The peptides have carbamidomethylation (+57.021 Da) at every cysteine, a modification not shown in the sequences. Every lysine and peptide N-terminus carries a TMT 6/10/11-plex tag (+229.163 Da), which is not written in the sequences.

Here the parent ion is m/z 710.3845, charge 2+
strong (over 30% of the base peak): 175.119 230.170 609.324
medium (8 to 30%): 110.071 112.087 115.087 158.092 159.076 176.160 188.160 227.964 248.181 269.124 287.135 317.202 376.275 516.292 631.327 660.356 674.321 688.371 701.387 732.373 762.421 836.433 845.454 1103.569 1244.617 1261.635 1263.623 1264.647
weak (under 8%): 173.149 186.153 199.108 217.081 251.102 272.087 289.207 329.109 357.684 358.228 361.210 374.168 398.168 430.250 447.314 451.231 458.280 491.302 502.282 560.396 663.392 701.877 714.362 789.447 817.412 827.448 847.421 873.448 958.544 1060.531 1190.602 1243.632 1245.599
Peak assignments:
* 175.119 = y1
* 789.447 = y7
* 1103.569 = y10
* 317.202 = b1
* 502.282 = b3
* 631.327 = b4
* 732.373 = b5
* 845.454 = b6
* 958.544 = b7
* 158.092 = y1-NH3
* 287.135 = y2-NH3
* 374.168 = y3-NH3
* 451.231 = y8-NH3++
* 714.362 = b5-H2O
* 827.448 = b6-H2O
* 289.207 = a1
* 701.387 = prec-H2O++
* 701.877 = prec-NH3++
* 112.087 = Imm-R-NH3
* 230.170 = tag ion
Hits:
  SANETLIASER, probability 0.99
Mods: only the fixed ones | Molecular formula: C56[13C]4H103N16[15N]O22 | Monoisotopic mass: 1418.7568 Da | Precursor mass error: -1.7 ppm | Cleavages seen: 7 of 10 | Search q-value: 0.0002 | Neutral mass: 1418.754 Da

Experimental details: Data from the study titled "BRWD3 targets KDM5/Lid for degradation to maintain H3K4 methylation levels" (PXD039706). The origin of the sample is Drosophila melanogaster. The sample: material: embryos; time: 18-24 h after egg laying; extract: anti-HA immunoprecipitation; mixed conditions: BRWD3-HA IP and Oregon-R control IP, 3 replicates each. Enzyme used for proteolysis: trypsin. For these measurements the instrument was Orbitrap Fusion and fragmentation was done by HCD.